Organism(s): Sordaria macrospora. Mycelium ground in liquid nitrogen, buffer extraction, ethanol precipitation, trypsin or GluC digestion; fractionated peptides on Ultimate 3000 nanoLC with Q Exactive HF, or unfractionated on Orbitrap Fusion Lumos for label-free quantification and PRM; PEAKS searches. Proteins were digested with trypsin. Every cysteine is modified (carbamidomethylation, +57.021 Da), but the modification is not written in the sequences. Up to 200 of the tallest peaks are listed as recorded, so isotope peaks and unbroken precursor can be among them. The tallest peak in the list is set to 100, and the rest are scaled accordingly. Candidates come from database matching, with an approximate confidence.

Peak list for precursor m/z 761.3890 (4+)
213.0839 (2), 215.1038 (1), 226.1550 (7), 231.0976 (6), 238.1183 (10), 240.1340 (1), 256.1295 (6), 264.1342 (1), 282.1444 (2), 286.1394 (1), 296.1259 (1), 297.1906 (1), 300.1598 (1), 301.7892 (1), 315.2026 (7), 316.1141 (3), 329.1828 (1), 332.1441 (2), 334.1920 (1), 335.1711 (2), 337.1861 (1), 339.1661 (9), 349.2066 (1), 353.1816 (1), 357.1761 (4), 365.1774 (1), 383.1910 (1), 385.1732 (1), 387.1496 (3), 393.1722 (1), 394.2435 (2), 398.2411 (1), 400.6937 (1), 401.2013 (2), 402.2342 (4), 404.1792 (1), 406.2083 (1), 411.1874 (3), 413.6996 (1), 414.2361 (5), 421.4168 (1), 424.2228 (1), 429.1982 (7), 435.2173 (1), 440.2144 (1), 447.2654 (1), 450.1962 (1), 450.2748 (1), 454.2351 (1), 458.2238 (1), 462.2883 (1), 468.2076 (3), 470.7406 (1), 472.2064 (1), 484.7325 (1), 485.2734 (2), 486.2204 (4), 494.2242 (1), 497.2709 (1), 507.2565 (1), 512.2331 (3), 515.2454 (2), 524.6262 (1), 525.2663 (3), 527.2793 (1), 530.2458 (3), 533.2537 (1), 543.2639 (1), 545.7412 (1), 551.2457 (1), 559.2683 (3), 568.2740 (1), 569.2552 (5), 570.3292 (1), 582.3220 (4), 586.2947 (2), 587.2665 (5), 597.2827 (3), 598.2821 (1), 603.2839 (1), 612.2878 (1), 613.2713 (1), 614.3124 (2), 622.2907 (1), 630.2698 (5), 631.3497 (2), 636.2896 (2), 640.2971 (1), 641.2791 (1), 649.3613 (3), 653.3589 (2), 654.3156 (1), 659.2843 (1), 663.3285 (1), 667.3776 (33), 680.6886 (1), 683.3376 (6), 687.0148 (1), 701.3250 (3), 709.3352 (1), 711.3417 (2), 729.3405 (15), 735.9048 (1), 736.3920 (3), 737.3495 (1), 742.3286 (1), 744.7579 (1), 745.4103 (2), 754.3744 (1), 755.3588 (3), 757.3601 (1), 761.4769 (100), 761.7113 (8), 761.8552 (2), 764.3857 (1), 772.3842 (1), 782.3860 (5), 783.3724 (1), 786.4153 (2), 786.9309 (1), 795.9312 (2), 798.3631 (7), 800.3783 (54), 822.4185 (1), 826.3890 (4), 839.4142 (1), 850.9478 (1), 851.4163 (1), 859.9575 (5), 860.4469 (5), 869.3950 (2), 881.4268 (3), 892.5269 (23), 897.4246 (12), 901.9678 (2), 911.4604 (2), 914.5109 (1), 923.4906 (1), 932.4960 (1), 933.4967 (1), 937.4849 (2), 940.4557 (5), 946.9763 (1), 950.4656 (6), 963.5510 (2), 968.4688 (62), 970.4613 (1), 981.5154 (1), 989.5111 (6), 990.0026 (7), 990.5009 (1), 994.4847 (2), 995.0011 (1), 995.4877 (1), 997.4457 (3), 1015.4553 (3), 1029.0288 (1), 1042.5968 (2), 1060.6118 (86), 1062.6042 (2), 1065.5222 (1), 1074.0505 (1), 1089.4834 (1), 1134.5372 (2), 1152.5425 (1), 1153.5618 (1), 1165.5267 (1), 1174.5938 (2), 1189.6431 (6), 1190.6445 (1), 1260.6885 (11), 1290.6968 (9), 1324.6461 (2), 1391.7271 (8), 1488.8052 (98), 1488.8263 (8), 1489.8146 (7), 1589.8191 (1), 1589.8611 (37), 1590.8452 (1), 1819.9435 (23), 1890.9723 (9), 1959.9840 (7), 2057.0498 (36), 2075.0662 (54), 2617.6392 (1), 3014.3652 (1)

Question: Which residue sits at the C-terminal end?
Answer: Lysine, written K.

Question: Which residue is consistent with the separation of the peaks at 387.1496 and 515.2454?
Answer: That is a gap of 128.0958, so it matches lysine (K) (residue mass 128.0950).

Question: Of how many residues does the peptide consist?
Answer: Peptide length = 31 residues.

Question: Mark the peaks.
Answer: 1488.81 = y15 | 1060.61 = y11 | 968.47 = b10 | 2075.07 = y21 | 800.38 = b8 | 1589.86 = y16 | 2057.05 = y21-18 | 667.38 = y7 | 1819.94 = y18 | 892.53 = y9 | 729.34 = b7 | 897.42 = b9 | 238.12 = internal APS-18 | 1290.70 = y13 | 1890.97 = y19 | 1489.81 = y15 M+1 | 1959.98 = y20-18 | 226.16 = internal PK | 315.20 = y3 | 429.20 = internal TETP | 231.10 = internal TE | 256.13 = internal APS | 950.47 = b10-18 | 1189.64 = y12 | 989.51 = y20(2+) | 587.27 = internal PSATET | 414.24 = internal AKDV | 859.96 = y17(2+) | 630.27 = b6 | 357.18 = internal PSAT | 826.39 = b17(2+) | 402.23 = y4 | 486.22 = internal PSATE | 736.39 = y15-17(2+) | 525.27 = internal PAPSAT | 387.15 = b4 | 316.11 = b3 | 649.36 = y7-18 | 515.25 = b5 | 937.48 = y19-17(2+) | 1042.60 = y11-18 | 332.14 = internal TET | 394.24 = internal PAPK | 1134.54 = b12-18 | 786.42 = y16-18(2+) | 1324.65 = b14 | 401.20 = internal TPTT | 901.97 = y18-17(2+) | 963.55 = y10 | 735.90 = y15-18(2+) | 850.95 = y17-18(2+) | 1065.52 = b11 | 334.19 = y7(2+) | 383.19 = internal DVAP | 1152.54 = b12 | 570.33 = y6 | 654.32 = b14-17(2+) | 484.73 = b10(2+) | 772.38 = a8 | 353.18 = internal PAPS | 440.21 = b9-18(2+) | 286.14 = internal DVA | 400.69 = b8(2+) | 297.19 = y3-18 | 365.18 = b7(2+) | 337.19 = internal APAP | 240.13 = internal APA | 329.18 = internal EAK | 215.10 = internal DV | 1190.64 = y12 M+1 | 1029.03 = y21-18(2+) | 398.24 = y8(2+) | 568.27 = b12-17(2+)

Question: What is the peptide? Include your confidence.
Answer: ADEAKDVAPAPSATETPTTEPAPKPPASPAK - 0.99

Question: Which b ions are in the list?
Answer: b3, b4, b5, b6, b7, b8, b9, b10, b11, b12, b14 and b17.

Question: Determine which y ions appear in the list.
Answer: y3, y4, y6, y7, y8, y9, y10, y11, y12, y13, y15, y16, y17, y18, y19, y20 and y21.

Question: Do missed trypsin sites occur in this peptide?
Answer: Missed cleavages: 1; C-terminal to K5.